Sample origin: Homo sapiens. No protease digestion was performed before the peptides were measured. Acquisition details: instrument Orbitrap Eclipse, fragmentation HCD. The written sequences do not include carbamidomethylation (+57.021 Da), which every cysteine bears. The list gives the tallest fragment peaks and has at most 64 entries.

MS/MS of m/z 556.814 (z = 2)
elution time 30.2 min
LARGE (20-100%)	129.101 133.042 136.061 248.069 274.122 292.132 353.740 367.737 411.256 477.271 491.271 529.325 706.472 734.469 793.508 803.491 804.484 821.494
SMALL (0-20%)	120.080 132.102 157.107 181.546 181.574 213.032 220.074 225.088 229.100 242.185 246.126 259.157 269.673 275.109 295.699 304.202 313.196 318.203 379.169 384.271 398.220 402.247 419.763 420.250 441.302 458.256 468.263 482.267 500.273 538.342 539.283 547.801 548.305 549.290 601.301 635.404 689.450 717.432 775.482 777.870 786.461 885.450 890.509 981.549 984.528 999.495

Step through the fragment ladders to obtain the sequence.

The neutral mass is 1111.613 Da for the 2+ precursor at m/z 556.814.

Stepping through the y ions from the C-terminus, beginning from water plus a proton (19.018):
y1 132.102: +113.084 = L/I
y2 292.132: +160.030 = C(+57.02)
y3 379.169: +87.037 = S
y(n) 885.450: +506.281 = a gap that this step does not resolve
y(n) 984.528: +99.078 = V
Subtracting the last y ion from MH+: 128.09 = K

We read the b series from the N-terminus, starting from a proton (1.007):
b(n) 384.271: +383.264 = a gap that this step does not resolve
b(n) 441.302: +57.031 = G
b(n) 538.342: +97.040 = P
b(n) 635.404: +97.062 = P
b(n) 734.469: +99.065 = V
b(n) 821.494: +87.025 = S
(MH+ - H2O) less the final b ion: 273.12 = tentatively C(+57.02) + L/I, or S + W, order unknown

The complement of y 885.450 lies 156.09 from b 384.271: R

The peptide assignment is KVRGPPVSCI, for which the calculated mass is 1111.617 Da. Caveat: nothing in these steps tells L from I.

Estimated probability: 99%
Interpreted peaks:
| m/z | ion |
|---|---|
| 132.10 | y1+ |
| 133.04 | imm(C(cam)) |
| 220.07 | internal-SC-CO |
| 248.07 | internal-SC |
| 269.67 | b5++ |
| 274.12 | y2-H2O+ |
| 292.13 | y2+ |
| 313.20 | internal-VRG |
| 318.20 | b6++ |
| 367.74 | b7++ |
| 379.17 | y3+ |
| 384.27 | b3+ |
| 402.25 | b8-H2O++ |
| 411.26 | b8++ |
| 441.30 | b4+ |
| 482.27 | b9-H2O++ |
| 491.27 | b9++ |
| 538.34 | b5+ |
| 547.80 | p-H2O++ |
| 548.31 | p-NH3++ |
| 635.40 | b6+ |
| 706.47 | a7+ |
| 717.43 | b7-NH3+ |
| 734.47 | b7+ |
| 793.51 | a8+ |
| 803.49 | b8-H2O+ |
| 804.48 | b8-NH3+ |
| 821.49 | b8+ |
| 885.45 | y8+ |
| 981.55 | b9+ |
| 984.53 | y9+ |